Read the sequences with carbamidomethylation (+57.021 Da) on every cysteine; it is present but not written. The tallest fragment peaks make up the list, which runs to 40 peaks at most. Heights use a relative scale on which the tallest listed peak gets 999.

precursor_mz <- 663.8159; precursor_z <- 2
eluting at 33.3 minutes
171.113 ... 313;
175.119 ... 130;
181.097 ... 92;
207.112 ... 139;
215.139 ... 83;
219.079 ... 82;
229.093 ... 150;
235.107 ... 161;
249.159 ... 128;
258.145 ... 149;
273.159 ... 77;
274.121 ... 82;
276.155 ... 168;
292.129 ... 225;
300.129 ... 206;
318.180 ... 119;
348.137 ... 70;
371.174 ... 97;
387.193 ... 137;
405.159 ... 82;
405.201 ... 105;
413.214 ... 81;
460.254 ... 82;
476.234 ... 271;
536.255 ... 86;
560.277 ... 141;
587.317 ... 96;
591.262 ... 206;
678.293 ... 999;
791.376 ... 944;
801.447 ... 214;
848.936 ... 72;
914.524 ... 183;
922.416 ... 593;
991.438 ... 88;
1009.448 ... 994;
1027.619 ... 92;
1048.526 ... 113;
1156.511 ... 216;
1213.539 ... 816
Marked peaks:
y2 +EK: 276.155
y3 +E: 405.201
y4 +A: 476.234
y5 +D: 591.262
y6 +S: 678.293
y7 +I: 791.376
y9 +SM: 1009.448
y10 +F: 1156.511
y11 +G: 1213.539
b2 +IG: 171.113
b3 +F: 318.180
b5 +SM: 536.255
y2-H2O: 258.145
y9-H2O: 991.438
internal-FS-CO: 207.112
internal-SM: 219.079
internal-FS: 235.107
internal-GFS: 292.129
Top candidate: IGFSMISDAEEK
Estimated confidence: very strong
PTMs: none | Elemental formula: C57H91N13O21S | Error: -0.1 ppm | Share of listed intensity explained: 67% | Measured neutral mass: 1325.617 Da | Order not shown by the fragments: S4-M5, E11-K12

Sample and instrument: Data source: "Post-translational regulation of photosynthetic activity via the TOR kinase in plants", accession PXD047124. organism=Nicotiana benthamiana. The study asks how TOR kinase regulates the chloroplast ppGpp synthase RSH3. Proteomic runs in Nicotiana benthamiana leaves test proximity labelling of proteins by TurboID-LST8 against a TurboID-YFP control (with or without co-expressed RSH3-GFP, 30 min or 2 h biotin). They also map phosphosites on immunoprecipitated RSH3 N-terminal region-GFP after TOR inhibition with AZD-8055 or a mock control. Agroinfiltrated leaves; biotin-labelled proteins enriched on streptavidin beads, or GFP-fusions immunoprecipitated with anti-GFP nanobody beads; on-bead or S-trap trypsin digestion; C18 nanoLC, Q Exactive Plus positive mode, top-10 DDA. Conditions of this sample: material: leaf; treatment: biotin labelling; time: 30 min; extract: streptavidin enrichment of biotinylated proteins. The protease here was trypsin. Fragmented using HCD.